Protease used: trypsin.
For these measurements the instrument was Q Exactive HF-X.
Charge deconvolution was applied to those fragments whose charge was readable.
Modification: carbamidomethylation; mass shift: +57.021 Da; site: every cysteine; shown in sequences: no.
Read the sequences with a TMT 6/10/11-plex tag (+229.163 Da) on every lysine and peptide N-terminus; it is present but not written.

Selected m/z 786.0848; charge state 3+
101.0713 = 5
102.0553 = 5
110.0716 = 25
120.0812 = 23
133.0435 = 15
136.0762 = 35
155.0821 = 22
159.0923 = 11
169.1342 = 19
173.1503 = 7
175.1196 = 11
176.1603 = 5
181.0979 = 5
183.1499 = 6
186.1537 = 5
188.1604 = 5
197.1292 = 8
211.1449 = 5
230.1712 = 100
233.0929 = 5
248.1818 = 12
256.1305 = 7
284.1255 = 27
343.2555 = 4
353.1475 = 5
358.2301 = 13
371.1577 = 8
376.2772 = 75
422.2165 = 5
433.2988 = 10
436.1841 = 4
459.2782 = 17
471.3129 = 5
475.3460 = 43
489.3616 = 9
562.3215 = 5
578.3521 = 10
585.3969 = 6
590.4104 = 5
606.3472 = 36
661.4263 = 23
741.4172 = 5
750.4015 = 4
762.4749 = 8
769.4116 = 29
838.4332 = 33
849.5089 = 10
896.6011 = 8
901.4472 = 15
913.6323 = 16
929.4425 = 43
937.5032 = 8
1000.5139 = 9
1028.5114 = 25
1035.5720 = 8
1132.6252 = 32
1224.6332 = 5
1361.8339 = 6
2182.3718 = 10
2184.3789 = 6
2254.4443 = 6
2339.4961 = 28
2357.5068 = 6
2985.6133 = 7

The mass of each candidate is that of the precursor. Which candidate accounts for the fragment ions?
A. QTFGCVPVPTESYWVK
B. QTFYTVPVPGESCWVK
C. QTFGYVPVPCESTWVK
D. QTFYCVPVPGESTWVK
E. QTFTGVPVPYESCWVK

It is D, QTFYCVPVPGESTWVK.

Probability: 0.99
Interpreted peaks: 101.0713 = imm. Q; 102.0553 = imm. E; 120.0812 = imm. F; 133.0435 = imm. C(cam); 136.0762 = imm. Y; 155.0821 = int. PG; 159.0923 = imm. W; 169.1342 = int. VP-28; 197.1292 = int. VP; 230.1712 = tag ion; 284.1255 = int. PGE; 358.2301 = b1; 371.1577 = int. PGES; 376.2772 = y1; 459.2782 = b2; 475.3460 = y2; 578.3521 = a3; 606.3472 = b3; 661.4263 = y3; 741.4172 = a4; 762.4749 = y4; 769.4116 = b4; 849.5089 = y5; 901.4472 = a5; 929.4425 = b5; 1000.5139 = a6; 1028.5114 = b6; 1035.5720 = y7; 1132.6252 = y8; 1224.6332 = b8